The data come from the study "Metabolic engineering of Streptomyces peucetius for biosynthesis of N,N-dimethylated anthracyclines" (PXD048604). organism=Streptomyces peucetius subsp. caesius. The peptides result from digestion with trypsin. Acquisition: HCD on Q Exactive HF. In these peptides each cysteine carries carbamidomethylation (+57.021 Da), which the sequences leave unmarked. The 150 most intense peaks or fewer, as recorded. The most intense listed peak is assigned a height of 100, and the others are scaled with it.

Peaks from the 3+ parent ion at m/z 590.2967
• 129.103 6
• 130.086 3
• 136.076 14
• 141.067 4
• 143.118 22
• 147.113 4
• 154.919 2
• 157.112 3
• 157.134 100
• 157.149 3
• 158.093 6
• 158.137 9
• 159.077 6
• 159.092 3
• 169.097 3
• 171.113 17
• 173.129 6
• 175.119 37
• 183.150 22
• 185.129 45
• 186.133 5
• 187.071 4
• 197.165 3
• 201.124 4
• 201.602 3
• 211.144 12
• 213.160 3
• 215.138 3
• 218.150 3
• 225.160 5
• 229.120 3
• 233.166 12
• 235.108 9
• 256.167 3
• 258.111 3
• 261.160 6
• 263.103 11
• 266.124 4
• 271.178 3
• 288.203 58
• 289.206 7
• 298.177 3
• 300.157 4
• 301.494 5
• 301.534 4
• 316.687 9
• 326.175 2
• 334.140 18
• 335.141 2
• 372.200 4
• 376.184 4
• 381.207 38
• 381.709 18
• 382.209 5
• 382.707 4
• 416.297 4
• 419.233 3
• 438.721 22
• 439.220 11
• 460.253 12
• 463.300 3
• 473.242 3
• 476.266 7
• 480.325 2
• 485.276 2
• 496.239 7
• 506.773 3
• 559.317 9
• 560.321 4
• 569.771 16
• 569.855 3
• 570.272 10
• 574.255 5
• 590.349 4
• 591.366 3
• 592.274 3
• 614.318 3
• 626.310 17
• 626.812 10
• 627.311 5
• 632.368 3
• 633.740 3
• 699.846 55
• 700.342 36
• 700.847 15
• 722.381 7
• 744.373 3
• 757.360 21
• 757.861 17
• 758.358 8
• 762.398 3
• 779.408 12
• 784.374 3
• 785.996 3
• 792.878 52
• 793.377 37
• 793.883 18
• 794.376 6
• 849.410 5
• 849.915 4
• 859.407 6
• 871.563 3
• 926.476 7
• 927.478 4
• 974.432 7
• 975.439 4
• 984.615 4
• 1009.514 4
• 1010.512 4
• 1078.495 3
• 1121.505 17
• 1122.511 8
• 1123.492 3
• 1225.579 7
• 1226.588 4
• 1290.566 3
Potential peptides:
#1 ALADFLFDDERAMVR - 0.99
Modified residues: none
Chemical formula: C78H121N21O24S
Precursor error: +3.9 ppm
Share of listed intensity explained: 67%
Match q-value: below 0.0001
Measured neutral mass: 1767.868 Da
Assignments:
a2	157.134
y1-17	158.093
a2 13C	158.137
internal AD-28	159.077
y1	175.119
b2	185.129
b2 13C	186.133
internal AD	187.071
internal FL-28	233.166
internal DF-28	235.108
b3	256.167
internal FL	261.160
internal DF	263.103
internal LAD	300.157
y5^2+	316.687
internal ADF	334.140
internal ADF 13C	335.141
y6-18^2+	372.200
internal DFL	376.184
y6^2+	381.207
y6^2+ 13C	381.709
y6^2+ 13C2	382.209
y6^2+ 13C3	382.707
y7^2+	438.721
y7^2+ 13C	439.220
y4	476.266
y8^2+	496.239
y9^2+	569.771
y9^2+ 13C	570.272
y10^2+	626.310
y10^2+ 13C	626.812
y10^2+ 13C2	627.311
y5	632.368
y11^2+	699.846
y11^2+ 13C	700.342
y11^2+ 13C2	700.847
y6-17	744.373
y12^2+	757.360
y12^2+ 13C	757.861
y12^2+ 13C2	758.358
y13-17^2+	784.374
y13^2+	792.878
y13^2+ 13C	793.377
y13^2+ 13C2	793.883
y14^2+	849.410
y14^2+ 13C	849.915
y7-17	859.407
y8-17	974.432
y8-17 13C	975.439
y9-17	1121.505
y9-17 13C	1122.511